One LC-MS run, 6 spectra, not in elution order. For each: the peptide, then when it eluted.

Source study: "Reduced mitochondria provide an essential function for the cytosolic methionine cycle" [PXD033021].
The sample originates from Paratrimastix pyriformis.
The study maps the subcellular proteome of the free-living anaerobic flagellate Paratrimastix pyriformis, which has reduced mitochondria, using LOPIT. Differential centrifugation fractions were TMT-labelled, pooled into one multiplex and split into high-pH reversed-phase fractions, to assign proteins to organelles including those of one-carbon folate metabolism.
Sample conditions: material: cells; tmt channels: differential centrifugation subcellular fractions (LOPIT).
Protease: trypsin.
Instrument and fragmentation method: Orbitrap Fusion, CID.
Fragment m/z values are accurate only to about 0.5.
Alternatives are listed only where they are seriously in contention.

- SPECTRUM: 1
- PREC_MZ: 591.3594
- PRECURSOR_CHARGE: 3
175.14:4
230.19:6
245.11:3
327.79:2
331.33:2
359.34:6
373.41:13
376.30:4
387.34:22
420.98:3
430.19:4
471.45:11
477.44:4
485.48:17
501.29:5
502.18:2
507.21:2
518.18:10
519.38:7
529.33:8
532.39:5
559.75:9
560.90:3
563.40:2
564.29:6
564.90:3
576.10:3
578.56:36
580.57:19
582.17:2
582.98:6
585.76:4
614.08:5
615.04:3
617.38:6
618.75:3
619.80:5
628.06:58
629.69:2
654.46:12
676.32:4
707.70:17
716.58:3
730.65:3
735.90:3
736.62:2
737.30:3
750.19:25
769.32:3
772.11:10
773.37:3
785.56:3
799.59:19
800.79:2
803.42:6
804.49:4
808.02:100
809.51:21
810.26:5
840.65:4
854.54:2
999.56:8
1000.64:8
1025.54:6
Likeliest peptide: [+229.1629]-EGK[+229.1629]PVWVPFVR 99%
Marked peaks: y1 +R = 175.14, y4 +PFV = 518.18, y5 +V = 617.38, y6 +W = 803.42, y8 +PV = 999.56, y10^2 +GK[+229.1629] = 707.70, b1 +[+229.1629]-E = 359.34, b3 +GK[+229.1629] = 773.37, b3^2 = 387.34, b5^2 +PV = 485.48, b6^2 +W = 578.56, b7^2 +V = 628.06, b9^2 +PF = 750.19, b10^2 +V = 799.59, y4-NH3 = 501.29
RT (min): 106.1

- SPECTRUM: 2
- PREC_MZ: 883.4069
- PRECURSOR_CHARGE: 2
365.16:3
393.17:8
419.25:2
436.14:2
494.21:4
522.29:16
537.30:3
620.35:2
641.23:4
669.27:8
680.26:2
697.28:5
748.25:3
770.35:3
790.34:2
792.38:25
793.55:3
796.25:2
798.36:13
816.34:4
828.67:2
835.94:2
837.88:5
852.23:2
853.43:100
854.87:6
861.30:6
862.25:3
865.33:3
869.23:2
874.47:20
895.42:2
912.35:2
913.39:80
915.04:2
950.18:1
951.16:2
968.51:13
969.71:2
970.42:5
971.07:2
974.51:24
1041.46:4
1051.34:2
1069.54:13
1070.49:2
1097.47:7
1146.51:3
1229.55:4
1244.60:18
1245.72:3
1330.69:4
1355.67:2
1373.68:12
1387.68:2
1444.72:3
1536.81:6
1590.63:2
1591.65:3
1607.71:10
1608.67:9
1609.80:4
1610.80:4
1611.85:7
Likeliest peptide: [+229.1629]-YEFEDGVC[+57.0215]TGGFR 99%
Marked peaks: y5 = 537.30, y6 +C[+57.0215] = 697.28, y7 +V = 796.25, y8 +G = 853.43, y9 +D = 968.51, y10 +E = 1097.47, y11 +F = 1244.60, y12 +E = 1373.68, b1 +[+229.1629]-Y = 393.17, b2 +E = 522.29, b3 +F = 669.27, b4 +E = 798.36, b5 +D = 913.39, b6 +G = 970.42, b7 +V = 1069.54, b8 +C[+57.0215] = 1229.55, b9 +T = 1330.69, b10 +G = 1387.68, b11 +G = 1444.72, b12 +F = 1591.65, y4-NH3 = 419.25, b5-H2O = 895.42, a1 = 365.16, a2 = 494.21, a3 = 641.23, a4 = 770.35, a7 = 1041.46, prec-H2O^2 = 874.47, y9 isotope = 969.71, b7 isotope = 1070.49, y11 isotope = 1245.72
RT (min): 99.4

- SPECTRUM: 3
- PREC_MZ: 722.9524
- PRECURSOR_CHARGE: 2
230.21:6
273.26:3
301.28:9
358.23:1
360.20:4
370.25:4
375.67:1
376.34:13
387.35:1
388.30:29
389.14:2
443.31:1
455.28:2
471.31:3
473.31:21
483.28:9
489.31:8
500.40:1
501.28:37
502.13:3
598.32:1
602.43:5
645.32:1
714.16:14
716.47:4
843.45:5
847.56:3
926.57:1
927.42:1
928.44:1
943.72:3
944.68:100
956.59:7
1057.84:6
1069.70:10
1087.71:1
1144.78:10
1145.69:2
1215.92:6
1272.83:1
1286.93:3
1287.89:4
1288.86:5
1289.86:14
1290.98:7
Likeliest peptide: [+229.1629]-ASIPMNLLK[+229.1629] 99%
Marked peaks: y1 +K[+229.1629] = 376.34, y2 +L = 489.31, y3 +L = 602.43, y4 +N = 716.47, y5 +M = 847.56, y6 +P = 944.68, y7 +I = 1057.84, y8 +S = 1144.78, b1 +[+229.1629]-A = 301.28, b2 +S = 388.30, b3 +I = 501.28, b6 +PMN = 843.45, b7 +L = 956.59, b8 +L = 1069.70, y2-H2O = 471.31, b2-H2O = 370.25, b3-H2O = 483.28, a1 = 273.26, a2 = 360.20, prec-H2O^2 = 714.16, b2 isotope = 389.14, b3 isotope = 502.13, y8 isotope = 1145.69
RT (min): 116.3

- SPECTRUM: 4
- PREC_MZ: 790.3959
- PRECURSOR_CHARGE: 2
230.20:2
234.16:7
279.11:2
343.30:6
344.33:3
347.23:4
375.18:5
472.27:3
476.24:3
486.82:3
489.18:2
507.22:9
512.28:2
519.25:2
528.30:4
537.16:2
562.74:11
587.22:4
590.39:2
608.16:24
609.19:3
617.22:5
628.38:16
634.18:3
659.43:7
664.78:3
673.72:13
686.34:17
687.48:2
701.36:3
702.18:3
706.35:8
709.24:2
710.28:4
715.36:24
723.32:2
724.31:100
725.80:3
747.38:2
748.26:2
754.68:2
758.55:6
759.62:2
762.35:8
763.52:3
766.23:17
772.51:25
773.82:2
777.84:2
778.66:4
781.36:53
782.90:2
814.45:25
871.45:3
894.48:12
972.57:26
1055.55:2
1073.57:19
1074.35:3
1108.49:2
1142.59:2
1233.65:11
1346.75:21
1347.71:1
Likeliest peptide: [+229.1629]-IEDVQGTTC[+57.0215]LTN 99%
Marked peaks: y2 +TN = 234.16, y3 +L = 347.23, y4 +C[+57.0215] = 507.22, y5 +T = 608.16, y7 +GT = 766.23, y8 +Q = 894.48, b1 +[+229.1629]-I = 343.30, b2 +E = 472.27, b3 +D = 587.22, b4 +V = 686.34, b5 +Q = 814.45, b6 +G = 871.45, b7 +T = 972.57, b8 +T = 1073.57, b9 +C[+57.0215] = 1233.65, b10 +L = 1346.75, y4-H2O = 489.18, y5-H2O = 590.39, b8-H2O = 1055.55, prec-H2O^2 = 781.36, y5 isotope = 609.19, b4 isotope = 687.48, b10 isotope = 1347.71
RT (min): 100.7

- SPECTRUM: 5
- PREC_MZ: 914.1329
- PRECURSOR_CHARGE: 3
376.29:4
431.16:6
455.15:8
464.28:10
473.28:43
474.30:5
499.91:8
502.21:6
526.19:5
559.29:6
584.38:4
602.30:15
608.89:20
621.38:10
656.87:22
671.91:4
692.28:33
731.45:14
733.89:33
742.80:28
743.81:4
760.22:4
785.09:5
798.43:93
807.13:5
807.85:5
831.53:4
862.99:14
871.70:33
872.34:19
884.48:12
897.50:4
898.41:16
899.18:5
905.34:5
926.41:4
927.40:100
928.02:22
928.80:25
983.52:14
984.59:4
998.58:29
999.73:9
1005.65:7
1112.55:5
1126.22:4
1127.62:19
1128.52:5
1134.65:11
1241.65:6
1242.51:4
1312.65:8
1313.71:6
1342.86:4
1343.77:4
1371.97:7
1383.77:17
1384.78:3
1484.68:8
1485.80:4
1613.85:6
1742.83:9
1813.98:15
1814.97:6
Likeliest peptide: [+229.1629]-EEAPEVVEEAATEEAPVEEPK[+229.1629] 99%
Marked peaks: y1 +K[+229.1629] = 376.29, y2 +P = 473.28, y3 +E = 602.30, y4 +E = 731.45, y6 +PV = 927.40, y6^2 = 464.28, y7 +A = 998.58, y7^2 = 499.91, y8 +E = 1127.62, y15^2 = 928.80, b3 +[+229.1629]-EEA = 559.29, b6 +PEV = 884.48, b7 +V = 983.52, b8 +E = 1112.55, b9 +E = 1241.65, b9^2 = 621.38, b10 +A = 1312.65, b10^2 = 656.87, b11 +A = 1383.77, b11^2 = 692.28, b12 +T = 1484.68, b12^2 = 742.80, b13 +E = 1613.85, b14 +E = 1742.83, b14^2 = 871.70, b15 +A = 1813.98, b17^2 +PV = 1005.65, b19^2 +EE = 1134.65, y3-H2O = 584.38, b12-H2O^2 = 733.89, b13-H2O^2 = 798.43, b14-H2O^2 = 862.99, b15-H2O^2 = 898.41, y2 isotope = 474.30, b7 isotope = 984.59, y7 isotope = 999.73, y8 isotope = 1128.52, b9 isotope = 1242.51, b10 isotope = 1313.71, b11 isotope = 1384.78, b12 isotope = 1485.80, b15 isotope = 1814.97
RT (min): 110.3

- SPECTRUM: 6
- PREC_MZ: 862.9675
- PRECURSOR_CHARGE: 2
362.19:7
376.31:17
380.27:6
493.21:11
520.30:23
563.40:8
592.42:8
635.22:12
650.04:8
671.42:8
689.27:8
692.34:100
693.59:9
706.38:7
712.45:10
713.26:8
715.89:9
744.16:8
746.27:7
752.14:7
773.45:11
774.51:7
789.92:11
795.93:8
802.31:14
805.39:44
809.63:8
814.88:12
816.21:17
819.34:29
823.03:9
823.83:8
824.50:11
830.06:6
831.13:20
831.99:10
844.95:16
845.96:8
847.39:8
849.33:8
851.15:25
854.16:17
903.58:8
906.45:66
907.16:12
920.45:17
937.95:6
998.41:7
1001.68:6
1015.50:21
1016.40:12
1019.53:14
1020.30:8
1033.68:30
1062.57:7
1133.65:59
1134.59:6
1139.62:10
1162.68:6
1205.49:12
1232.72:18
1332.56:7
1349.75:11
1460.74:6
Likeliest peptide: YSEIVNLTLGDGSK[+229.1629] 99%
Marked peaks: y1 +K[+229.1629] = 376.31, y3 +GS = 520.30, y4 +D = 635.22, y5 +G = 692.34, y6 +L = 805.39, y7 +T = 906.45, y8 +L = 1019.53, y9 +N = 1133.65, y10 +V = 1232.72, b3 +YSE = 380.27, b4 +I = 493.21, b6 +VN = 706.38, b7 +L = 819.34, b8 +T = 920.45, b11 +LGD = 1205.49, b13 +GS = 1349.75, y8-H2O = 1001.68, b3-H2O = 362.19, b6-NH3 = 689.27, b7-NH3 = 802.31, b9-H2O = 1015.50, b13-NH3 = 1332.56, a10 = 1062.57, prec-H2O^2 = 854.16, b9-H2O isotope = 1016.40, y9 isotope = 1134.59
RT (min): 107.6